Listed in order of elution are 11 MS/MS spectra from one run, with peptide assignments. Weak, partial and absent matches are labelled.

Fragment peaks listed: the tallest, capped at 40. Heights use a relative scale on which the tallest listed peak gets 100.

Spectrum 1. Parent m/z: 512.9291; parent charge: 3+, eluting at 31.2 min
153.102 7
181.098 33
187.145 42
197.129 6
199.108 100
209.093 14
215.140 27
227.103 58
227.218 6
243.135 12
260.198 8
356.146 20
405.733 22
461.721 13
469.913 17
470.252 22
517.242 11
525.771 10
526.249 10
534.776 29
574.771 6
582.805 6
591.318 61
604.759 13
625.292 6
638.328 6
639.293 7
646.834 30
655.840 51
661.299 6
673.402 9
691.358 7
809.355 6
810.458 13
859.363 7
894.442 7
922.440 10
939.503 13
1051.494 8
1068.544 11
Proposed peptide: [+26.0157]-EAELEEHREQIK [85%]
Intensity explained: 71%
Observed mass: 1535.765 Da
Matched peaks:
153.102 7 ?
181.098 33 ?
187.145 42 ?
197.129 6 ?
199.108 100 a2
209.093 14 b2-H2O
215.140 27 internal EL-CO
227.103 58 b2
227.218 6 ?
243.135 12 internal EL
260.198 8 y2
356.146 20 b3
405.733 22 y6++
461.721 13 ?
469.913 17 ?
470.252 22 y7++
517.242 11 ?
525.771 10 y8-H2O++
526.249 10 ?
534.776 29 y8++
574.771 6 ?
582.805 6 y9-NH3++
591.318 61 y9++
604.759 13 ?
625.292 6 ?
638.328 6 ?
639.293 7 b10++
646.834 30 y10-H2O++
655.840 51 y10++
661.299 6 ?
673.402 9 y5
691.358 7 y11++
809.355 6 ?
810.458 13 y6
859.363 7 ?
894.442 7 ?
922.440 10 ?
939.503 13 y7
1051.494 8 ?
1068.544 11 y8

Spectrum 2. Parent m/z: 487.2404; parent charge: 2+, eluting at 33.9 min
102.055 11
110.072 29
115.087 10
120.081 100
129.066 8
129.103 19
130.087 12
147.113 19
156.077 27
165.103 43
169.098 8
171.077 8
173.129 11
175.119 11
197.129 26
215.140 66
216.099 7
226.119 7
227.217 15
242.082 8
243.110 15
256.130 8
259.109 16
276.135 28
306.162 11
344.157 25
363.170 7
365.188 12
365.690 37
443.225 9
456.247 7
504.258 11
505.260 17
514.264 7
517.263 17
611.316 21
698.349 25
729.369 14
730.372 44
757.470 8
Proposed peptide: FQSPAVTSH [99%]
Elemental formula: C43H64N12O14
Intensity explained: 45%
Observed mass: 972.466 Da
Specificity: one end was not made by the enzyme
Matched peaks:
102.055 11 ?
110.072 29 imm H
115.087 10 ?
120.081 100 imm F
129.066 8 ?
129.103 19 ?
130.087 12 ?
147.113 19 ?
156.077 27 y1
165.103 43 ?
169.098 8 internal PA
171.077 8 ?
173.129 11 ?
175.119 11 ?
197.129 26 ?
215.140 66 ?
216.099 7 internal QS
226.119 7 ?
227.217 15 ?
242.082 8 ?
243.110 15 y2
256.130 8 internal SPA
259.109 16 b2-NH3
276.135 28 b2
306.162 11 y6++
344.157 25 y3
363.170 7 b3
365.188 12 ?
365.690 37 ?
443.225 9 y4
456.247 7 internal PAVTS
504.258 11 ?
505.260 17 ?
514.264 7 y5
517.263 17 ?
611.316 21 y6
698.349 25 y7
729.369 14 ?
730.372 44 ?
757.470 8 ?

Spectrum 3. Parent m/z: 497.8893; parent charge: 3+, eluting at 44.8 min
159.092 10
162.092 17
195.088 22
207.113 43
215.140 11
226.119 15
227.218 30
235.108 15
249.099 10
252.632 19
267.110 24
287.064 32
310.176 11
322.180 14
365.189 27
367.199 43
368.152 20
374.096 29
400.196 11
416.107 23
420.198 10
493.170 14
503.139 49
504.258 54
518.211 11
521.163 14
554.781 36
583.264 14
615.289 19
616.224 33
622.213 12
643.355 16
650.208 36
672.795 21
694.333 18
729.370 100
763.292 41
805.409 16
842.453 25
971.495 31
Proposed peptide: FSC[+45.9877]HELPQHGYK [90%]
Observed mass: 1490.646 Da
Matched peaks:
159.092 10 ?
162.092 17 ?
195.088 22 internal HG
207.113 43 a2
215.140 11 ?
226.119 15 internal PQ
227.218 30 ?
235.108 15 b2
249.099 10 internal HE-H2O
252.632 19 y4++
267.110 24 internal HE
287.064 32 internal C[+45.9877]H
310.176 11 y2
322.180 14 ?
365.189 27 y6++
367.199 43 y3
368.152 20 ?
374.096 29 internal SC[+45.9877]H
400.196 11 ?
416.107 23 internal C[+45.9877]HE
420.198 10 internal PQHG
493.170 14 a4
503.139 49 internal SC[+45.9877]HE
504.258 54 y4
518.211 11 ?
521.163 14 b4
554.781 36 y9++
583.264 14 internal PQHGY
615.289 19 y5-NH3
616.224 33 ?
622.213 12 a5
643.355 16 ?
650.208 36 b5
672.795 21 y11++
694.333 18 ?
729.370 100 y6
763.292 41 b6
805.409 16 ?
842.453 25 y7
971.495 31 y8

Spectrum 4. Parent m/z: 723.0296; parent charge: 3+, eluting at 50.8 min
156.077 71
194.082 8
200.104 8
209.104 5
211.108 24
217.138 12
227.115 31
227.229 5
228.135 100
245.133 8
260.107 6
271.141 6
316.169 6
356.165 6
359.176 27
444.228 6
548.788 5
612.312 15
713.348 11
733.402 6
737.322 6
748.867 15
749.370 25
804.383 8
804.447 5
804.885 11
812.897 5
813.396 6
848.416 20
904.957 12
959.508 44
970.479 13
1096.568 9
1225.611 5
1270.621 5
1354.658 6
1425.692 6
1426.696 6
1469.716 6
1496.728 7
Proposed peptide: unknown
Observed mass: 2166.067 Da

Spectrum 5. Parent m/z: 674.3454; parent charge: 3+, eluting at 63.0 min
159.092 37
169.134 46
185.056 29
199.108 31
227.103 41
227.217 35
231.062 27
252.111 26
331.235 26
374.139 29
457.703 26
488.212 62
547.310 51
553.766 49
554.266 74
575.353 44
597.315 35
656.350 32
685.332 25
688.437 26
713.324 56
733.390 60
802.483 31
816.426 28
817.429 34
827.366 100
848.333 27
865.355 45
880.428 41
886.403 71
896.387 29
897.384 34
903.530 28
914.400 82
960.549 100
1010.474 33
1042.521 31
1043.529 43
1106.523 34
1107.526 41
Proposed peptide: NHNAANAN[+0.9840]GPVGTNLSLLSR [60%]; else NHN[+0.9840]AANANGPVGTNLSLLSR [15%]; else NHNAAN[+0.9840]ANGPVGTNLSLLSR [10%]
Observed mass: 2020.014 Da
Matched peaks for the leading candidate:
159.092 37 ?
169.134 46 ?
185.056 29 ?
199.108 31 ?
227.103 41 ?
227.217 35 ?
231.062 27 ?
252.111 26 b2
331.235 26 ?
374.139 29 ?
457.703 26 ?
488.212 62 ?
547.310 51 ?
553.766 49 ?
554.266 74 ?
575.353 44 y5
597.315 35 ?
656.350 32 y13-NH3++
685.332 25 ?
688.437 26 y6
713.324 56 ?
733.390 60 ?
802.483 31 y7
816.426 28 ?
817.429 34 ?
827.366 100 ?
848.333 27 b9-NH3
865.355 45 b9
880.428 41 b18++
886.403 71 ?
896.387 29 ?
897.384 34 ?
903.530 28 y8
914.400 82 ?
960.549 100 y9
1010.474 33 ?
1042.521 31 ?
1043.529 43 ?
1106.523 34 ?
1107.526 41 ?

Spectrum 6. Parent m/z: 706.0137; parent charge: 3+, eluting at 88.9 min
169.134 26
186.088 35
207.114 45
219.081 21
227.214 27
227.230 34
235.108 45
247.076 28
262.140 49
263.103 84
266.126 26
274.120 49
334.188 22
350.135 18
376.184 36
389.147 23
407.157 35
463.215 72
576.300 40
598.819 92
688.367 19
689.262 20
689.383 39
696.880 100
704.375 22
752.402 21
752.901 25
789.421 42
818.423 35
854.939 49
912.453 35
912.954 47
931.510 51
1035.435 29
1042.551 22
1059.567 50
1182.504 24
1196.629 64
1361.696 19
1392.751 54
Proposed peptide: GSFDMGQPVHQLELLSNDK at M+1 [99%]
Elemental formula: C91H143N25O31S
Intensity explained: 89%
Observed mass: 2115.019 Da (M+1 peak)
Matched peaks:
169.134 26 ?
186.088 35 internal GQ
207.114 45 internal SF-CO
219.081 21 internal DM-CO
227.214 27 ?
227.230 34 ?
235.108 45 internal SF
247.076 28 internal DM
262.140 49 y2
263.103 84 internal FD
266.126 26 internal HQ
274.120 49 b3-H2O
334.188 22 internal PVH
350.135 18 internal SFD
376.184 36 y3
389.147 23 b4-H2O
407.157 35 b4
463.215 72 y4
576.300 40 y5
598.819 92 y10++
688.367 19 y12-NH3++
689.262 20 ?
689.383 39 y6
696.880 100 y12++
704.375 22 internal PVHQLE
752.402 21 y13-NH3++
752.901 25 y13-NH3++ M+1
789.421 42 y14++
818.423 35 y7
854.939 49 y15++
912.453 35 y16++
912.954 47 y16++ M+1
931.510 51 y8
1035.435 29 ?
1042.551 22 y9-NH3
1059.567 50 y9
1182.504 24 ?
1196.629 64 y10
1361.696 19 ?
1392.751 54 y12

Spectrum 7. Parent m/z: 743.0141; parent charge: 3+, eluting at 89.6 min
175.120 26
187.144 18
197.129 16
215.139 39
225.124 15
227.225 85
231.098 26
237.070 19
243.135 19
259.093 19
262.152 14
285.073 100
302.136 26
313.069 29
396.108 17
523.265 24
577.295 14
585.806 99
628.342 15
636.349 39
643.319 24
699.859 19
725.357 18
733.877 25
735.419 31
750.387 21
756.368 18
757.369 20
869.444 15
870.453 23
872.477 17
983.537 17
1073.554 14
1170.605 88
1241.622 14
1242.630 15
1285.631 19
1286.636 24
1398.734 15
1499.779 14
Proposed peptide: C[+45.9877]YTEALTLDPSNHVLFSNR at M+1 [90%]
Observed mass: 2226.020 Da (M+1 peak)
Matched peaks:
175.120 26 y1
187.144 18 internal LT-CO
197.129 16 internal LT-H2O
215.139 39 internal LT
225.124 15 ?
227.225 85 ?
231.098 26 internal TE
237.070 19 ?
243.135 19 ?
259.093 19 ?
262.152 14 ?
285.073 100 a2
302.136 26 internal TEA
313.069 29 b2
396.108 17 b3-H2O
523.265 24 y4
577.295 14 y10-NH3++
585.806 99 y10++
628.342 15 ?
636.349 39 y5
643.319 24 y11++
699.859 19 y12++
725.357 18 ?
733.877 25 ?
735.419 31 y6
750.387 21 y13++
756.368 18 ?
757.369 20 ?
869.444 15 ?
870.453 23 ?
872.477 17 y7
983.537 17 ?
1073.554 14 y9
1170.605 88 y10
1241.622 14 ?
1242.630 15 ?
1285.631 19 y11
1286.636 24 y11 M+1
1398.734 15 ?
1499.779 14 y13

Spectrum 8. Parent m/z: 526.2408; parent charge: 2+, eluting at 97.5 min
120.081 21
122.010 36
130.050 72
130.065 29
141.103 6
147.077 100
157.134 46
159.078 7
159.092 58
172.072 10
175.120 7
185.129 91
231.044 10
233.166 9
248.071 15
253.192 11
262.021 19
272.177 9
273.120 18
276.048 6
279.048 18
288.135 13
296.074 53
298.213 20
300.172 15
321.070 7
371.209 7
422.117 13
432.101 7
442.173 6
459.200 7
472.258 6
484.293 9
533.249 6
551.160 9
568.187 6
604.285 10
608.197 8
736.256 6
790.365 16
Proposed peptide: IAIWTGNC[+45.9877]Q [80%]
Observed mass: 1050.467 Da
Matched peaks:
120.081 21 ?
122.010 36 ?
130.050 72 y1-NH3
130.065 29 ?
141.103 6 ?
147.077 100 y1
157.134 46 a2
159.078 7 internal TG
159.092 58 imm W
172.072 10 internal GN
175.120 7 ?
185.129 91 b2
231.044 10 ?
233.166 9 ?
248.071 15 ?
253.192 11 ?
262.021 19 ?
272.177 9 internal IW-CO
273.120 18 internal TGN
276.048 6 ?
279.048 18 y2-NH3
288.135 13 internal WT
296.074 53 y2
298.213 20 b3
300.172 15 internal IW
321.070 7 internal GNC[+45.9877]
371.209 7 internal AIW
422.117 13 internal TGNC[+45.9877]
432.101 7 ?
442.173 6 ?
459.200 7 internal WTGN
472.258 6 internal AIWT
484.293 9 b4
533.249 6 ?
551.160 9 y5-NH3
568.187 6 y5
604.285 10 ?
608.197 8 ?
736.256 6 y6-H2O
790.365 16 ?

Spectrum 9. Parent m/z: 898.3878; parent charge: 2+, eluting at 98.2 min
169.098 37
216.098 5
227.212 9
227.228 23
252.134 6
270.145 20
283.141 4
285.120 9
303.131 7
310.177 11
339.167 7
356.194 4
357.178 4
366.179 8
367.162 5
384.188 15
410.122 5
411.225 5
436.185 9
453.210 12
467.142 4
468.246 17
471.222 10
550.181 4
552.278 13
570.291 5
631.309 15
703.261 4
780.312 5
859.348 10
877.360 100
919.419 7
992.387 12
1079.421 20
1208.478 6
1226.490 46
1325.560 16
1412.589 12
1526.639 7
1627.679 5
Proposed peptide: PATNSVFSDPC[+45.9877]YGTYK [90%]
Observed mass: 1794.761 Da
Matched peaks:
169.098 37 b2
216.098 5 internal TN
227.212 9 ?
227.228 23 ?
252.134 6 b3-H2O
270.145 20 b3
283.141 4 ?
285.120 9 internal TNS-H2O
303.131 7 internal TNS
310.177 11 y2
339.167 7 ?
356.194 4 a4
357.178 4 ?
366.179 8 b4-H2O
367.162 5 b4-NH3
384.188 15 b4
410.122 5 internal PC[+45.9877]Y
411.225 5 y3
436.185 9 ?
453.210 12 b5-H2O
467.142 4 internal PC[+45.9877]YG
468.246 17 y4
471.222 10 b5
550.181 4 ?
552.278 13 b6-H2O
570.291 5 b6
631.309 15 y5
703.261 4 ?
780.312 5 y6
859.348 10 y7-H2O
877.360 100 y7
919.419 7 b9
992.387 12 y8
1079.421 20 y9
1208.478 6 y10-H2O
1226.490 46 y10
1325.560 16 y11
1412.589 12 y12
1526.639 7 y13
1627.679 5 y14

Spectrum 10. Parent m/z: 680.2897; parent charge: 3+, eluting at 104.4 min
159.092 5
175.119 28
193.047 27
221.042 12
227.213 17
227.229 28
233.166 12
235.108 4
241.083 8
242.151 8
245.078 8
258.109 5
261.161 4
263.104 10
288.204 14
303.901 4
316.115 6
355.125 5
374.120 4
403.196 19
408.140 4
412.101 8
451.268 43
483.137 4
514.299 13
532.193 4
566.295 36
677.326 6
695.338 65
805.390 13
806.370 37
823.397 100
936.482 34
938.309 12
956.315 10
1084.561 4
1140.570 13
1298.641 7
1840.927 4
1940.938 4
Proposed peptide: AC[+45.9877]FDEEGTGFIQEDYLR [90%]
Observed mass: 2037.847 Da
Matched peaks:
159.092 5 ?
175.119 28 y1
193.047 27 a2
221.042 12 b2
227.213 17 ?
227.229 28 ?
233.166 12 internal FI-CO
235.108 4 internal FD-CO
241.083 8 ?
242.151 8 internal IQ
245.078 8 internal DE
258.109 5 internal QE
261.161 4 internal FI
263.104 10 internal FD
288.204 14 y2
303.901 4 ?
316.115 6 internal EEG
355.125 5 ?
374.120 4 internal DEE
403.196 19 y6-H2O++
408.140 4 internal EDY
412.101 8 internal C[+45.9877]FD
451.268 43 y3
483.137 4 b4
514.299 13 ?
532.193 4 ?
566.295 36 y4
677.326 6 y5-H2O
695.338 65 y5
805.390 13 y6-H2O
806.370 37 y6-NH3
823.397 100 y6
936.482 34 y7
938.309 12 b9-H2O
956.315 10 b9
1084.561 4 ?
1140.570 13 y9
1298.641 7 y11
1840.927 4 ?
1940.938 4 ?

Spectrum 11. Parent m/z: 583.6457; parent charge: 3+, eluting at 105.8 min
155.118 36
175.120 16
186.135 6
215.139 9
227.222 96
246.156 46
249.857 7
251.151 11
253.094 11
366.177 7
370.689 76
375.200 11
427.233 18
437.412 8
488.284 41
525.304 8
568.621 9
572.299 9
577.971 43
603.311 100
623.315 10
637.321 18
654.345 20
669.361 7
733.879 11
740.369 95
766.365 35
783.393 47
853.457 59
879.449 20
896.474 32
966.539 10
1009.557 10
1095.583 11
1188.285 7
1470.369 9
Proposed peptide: [+26.0157]-KQELEEILHDLEAR [90%]
Intensity explained: 82%
Observed mass: 1747.915 Da
Matched peaks:
155.118 36 b1
175.120 16 y1
186.135 6 ?
215.139 9 ?
227.222 96 ?
246.156 46 y2
249.857 7 ?
251.151 11 internal LH
253.094 11 internal HD
366.177 7 internal LHD
370.689 76 y6++
375.200 11 y3
427.233 18 y7++
437.412 8 ?
488.284 41 y4
525.304 8 b4
568.621 9 ?
572.299 9 ?
577.971 43 precursor-NH3+++
603.311 100 y5
623.315 10 ?
637.321 18 b5-NH3
654.345 20 b5
669.361 7 y11++
733.879 11 y12++
740.369 95 y6
766.365 35 b6-NH3
783.393 47 b6
853.457 59 y7
879.449 20 b7-NH3
896.474 32 b7
966.539 10 y8
1009.557 10 b8
1095.583 11 y9
1188.285 7 ?
1470.369 9 ?

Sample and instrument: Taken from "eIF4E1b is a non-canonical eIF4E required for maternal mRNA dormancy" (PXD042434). Derived from Danio rerio. The study asks how the germline-specific cap-binding protein eIF4E1b stores and represses maternal mRNAs in zebrafish. Interaction partners were identified by anti-GFP immunoprecipitation with mass spectrometry from oocytes and embryos expressing GFP-tagged eIF4E1b or eIF4E1c, with wild-type lysates as bead controls. TMT proteomics of embryo stages and proteomics of mutant gonads were also performed. Protein digestion was performed with trypsin. These are HCD spectra.